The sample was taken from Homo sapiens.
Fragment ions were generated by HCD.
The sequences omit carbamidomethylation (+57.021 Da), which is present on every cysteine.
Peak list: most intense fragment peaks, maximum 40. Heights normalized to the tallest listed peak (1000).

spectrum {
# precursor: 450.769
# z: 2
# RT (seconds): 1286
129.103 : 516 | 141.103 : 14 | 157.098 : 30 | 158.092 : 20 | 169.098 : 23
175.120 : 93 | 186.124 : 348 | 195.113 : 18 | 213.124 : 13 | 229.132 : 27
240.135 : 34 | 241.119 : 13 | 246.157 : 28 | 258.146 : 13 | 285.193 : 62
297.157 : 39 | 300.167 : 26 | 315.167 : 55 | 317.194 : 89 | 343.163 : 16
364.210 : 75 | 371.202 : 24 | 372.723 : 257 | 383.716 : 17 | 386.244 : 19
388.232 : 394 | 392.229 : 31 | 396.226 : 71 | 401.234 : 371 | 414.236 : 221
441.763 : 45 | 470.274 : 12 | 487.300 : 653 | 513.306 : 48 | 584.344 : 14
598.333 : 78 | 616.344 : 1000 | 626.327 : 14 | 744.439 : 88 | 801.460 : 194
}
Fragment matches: 175.120 (y1 +R); 246.157 (y2 +A); 317.194 (y3 +A); 388.232 (y4 +A); 487.300 (y5 +V); 616.344 (y6 +E); 744.439 (y7 +K); 372.723 (y7++); 801.460 (y8 +G); 401.234 (y8++); 157.098 (b2 +VG); 285.193 (b3 +K); 414.236 (b4 +E); 513.306 (b5 +V); 584.344 (b6 +A); 158.092 (y1-NH3); 229.132 (y2-NH3); 300.167 (y3-NH3); 371.202 (y4-NH3); 470.274 (y5-NH3); 598.333 (y6-H2O); 364.210 (y7-NH3++); 392.229 (y8-H2O++); 396.226 (b4-H2O); 129.103 (a2); 386.244 (a4); 441.763 (precursor-H2O++); 186.124 (internal-GK); 240.135 (internal-KE-H2O); 258.146 (internal-KE); 297.157 (internal-GKE-H2O); 315.167 (internal-GKE)
Suggested sequence: VGKEVAAAR 99%
Modifications: none | Elemental formula: C38H69N13O12 | Intensity explained: 98% | From protein: DCC-interacting protein 13-beta (APPL2, Q8NEU8) | Taxon: Homo sapiens | Observed mass: 899.523 Da | Residues the ladder does not order: none